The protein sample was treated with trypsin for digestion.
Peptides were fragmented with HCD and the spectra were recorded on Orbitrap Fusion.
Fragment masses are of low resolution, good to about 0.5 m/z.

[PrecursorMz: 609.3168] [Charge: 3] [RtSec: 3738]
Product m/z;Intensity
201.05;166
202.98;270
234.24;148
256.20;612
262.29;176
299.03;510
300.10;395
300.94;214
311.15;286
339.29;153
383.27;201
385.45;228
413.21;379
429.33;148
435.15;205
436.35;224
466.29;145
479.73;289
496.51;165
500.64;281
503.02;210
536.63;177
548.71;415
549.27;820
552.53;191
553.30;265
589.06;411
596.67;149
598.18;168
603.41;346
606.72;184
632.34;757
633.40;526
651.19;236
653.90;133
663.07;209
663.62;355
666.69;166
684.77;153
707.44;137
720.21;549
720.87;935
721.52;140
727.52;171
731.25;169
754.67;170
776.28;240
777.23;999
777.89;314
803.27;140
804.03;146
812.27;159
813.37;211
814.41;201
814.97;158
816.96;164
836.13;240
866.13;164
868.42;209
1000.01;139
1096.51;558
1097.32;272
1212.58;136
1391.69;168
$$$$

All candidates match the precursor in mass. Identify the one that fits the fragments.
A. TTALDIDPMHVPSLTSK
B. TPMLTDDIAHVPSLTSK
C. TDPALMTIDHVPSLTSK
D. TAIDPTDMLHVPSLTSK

A fits best.

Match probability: 99%
Labelled peaks:
202.98 b(2)
234.24 y(2)
435.15 y(8)²⁺
479.73 b(9)²⁺
500.64 y(9)²⁺
549.27 y(10)²⁺
603.41 parent-H2O³⁺
606.72 y(11)²⁺
632.34 y(6)
653.90 y(12)-H2O²⁺
663.07 y(12)²⁺
720.21 y(13)²⁺
731.25 y(7)
777.23 y(14)²⁺
812.27 y(15)²⁺
868.42 y(8)
1096.51 y(10)
1097.32 y(10)+i